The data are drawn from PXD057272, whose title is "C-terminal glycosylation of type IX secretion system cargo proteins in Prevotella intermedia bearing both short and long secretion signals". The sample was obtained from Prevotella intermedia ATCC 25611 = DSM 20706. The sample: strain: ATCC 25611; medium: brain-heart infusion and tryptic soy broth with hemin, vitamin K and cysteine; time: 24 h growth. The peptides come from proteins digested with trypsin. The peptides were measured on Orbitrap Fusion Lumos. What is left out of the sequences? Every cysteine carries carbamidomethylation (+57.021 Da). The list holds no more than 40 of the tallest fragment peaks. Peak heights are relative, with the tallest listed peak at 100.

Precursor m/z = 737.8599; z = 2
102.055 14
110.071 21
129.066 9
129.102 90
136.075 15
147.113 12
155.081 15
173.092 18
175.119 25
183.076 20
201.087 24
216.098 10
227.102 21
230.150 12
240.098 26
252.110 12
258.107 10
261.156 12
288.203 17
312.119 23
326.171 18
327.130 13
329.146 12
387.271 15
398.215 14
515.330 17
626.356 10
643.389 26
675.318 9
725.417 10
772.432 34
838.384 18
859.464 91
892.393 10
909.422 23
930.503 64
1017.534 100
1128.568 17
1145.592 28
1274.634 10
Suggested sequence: EAEQSASEQQVLR
Match probability: 0.99
Error: -0.5 ppm | Backbone bonds with an ion: 11 of 12 | From protein: DNA primase (dnaG, A0AAD1BIS9) | Organism: Prevotella intermedia | Measured neutral mass: 1473.705 Da | Order taken from the database: E1-A2
Assignments:
- 102.055: a1
- 173.092: a2
- 175.119: y1
- 183.076: b2-H2O
- 201.087: b2
- 216.098: int. QS
- 240.098: int. EQ-H2O
- 258.107: int. EQ
- 288.203: y2
- 312.119: b3-H2O
- 329.146: int. AEQ
- 387.271: y3
- 515.330: y4
- 643.389: y5
- 772.432: y6
- 859.464: y7
- 930.503: y8
- 1017.534: y9
- 1128.568: y10-NH3
- 1145.592: y10
- 1274.634: y11